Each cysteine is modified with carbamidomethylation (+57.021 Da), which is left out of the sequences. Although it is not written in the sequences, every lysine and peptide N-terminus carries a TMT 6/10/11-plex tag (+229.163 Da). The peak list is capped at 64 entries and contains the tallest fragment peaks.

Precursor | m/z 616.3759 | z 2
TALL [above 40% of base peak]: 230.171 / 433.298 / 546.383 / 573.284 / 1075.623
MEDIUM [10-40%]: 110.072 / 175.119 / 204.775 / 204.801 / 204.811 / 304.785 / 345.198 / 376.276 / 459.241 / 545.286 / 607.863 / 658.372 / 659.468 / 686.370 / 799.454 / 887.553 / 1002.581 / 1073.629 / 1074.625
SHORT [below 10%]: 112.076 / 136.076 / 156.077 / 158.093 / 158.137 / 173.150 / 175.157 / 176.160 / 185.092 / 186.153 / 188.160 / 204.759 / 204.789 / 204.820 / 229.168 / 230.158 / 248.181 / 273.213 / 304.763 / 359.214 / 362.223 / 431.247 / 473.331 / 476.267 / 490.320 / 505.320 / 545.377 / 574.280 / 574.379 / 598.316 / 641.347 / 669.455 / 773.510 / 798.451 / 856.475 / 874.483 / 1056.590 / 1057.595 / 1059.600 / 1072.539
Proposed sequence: DNNILGK
Confidence in the match: secure
Calculated mass: 1230.7338 Da
Precursor mass error: +2.8 ppm
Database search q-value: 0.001
From protein: Cytoplasmic heat shock 70 kDa protein (Q2N1C0)
Position in protein: 389-395
Precursor neutral mass: 1230.737 Da
Order not fixed by the main ion series: none
Annotated peaks: 230.171: whole tag, 345.198: b1, 376.276: y1, 431.247: a2, 433.298: y2, 459.241: b2, 545.286: a3, 546.383: y3, 573.284: b3, 607.863: precursor-17^2, 658.372: a4, 659.468: y4, 686.370: b4, 773.510: y5, 799.454: b5, 856.475: b6, 887.553: y6

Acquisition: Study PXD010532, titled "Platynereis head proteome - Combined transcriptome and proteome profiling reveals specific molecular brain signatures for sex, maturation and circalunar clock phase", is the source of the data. organism=Platynereis dumerilii. The sample: material: head; time: immature; mixed in run: new moon and free-running full moon, immature heads. Peptides were generated by digestion with trypsin. Fragmentation was carried out by HCD, with Q Exactive as the instrument.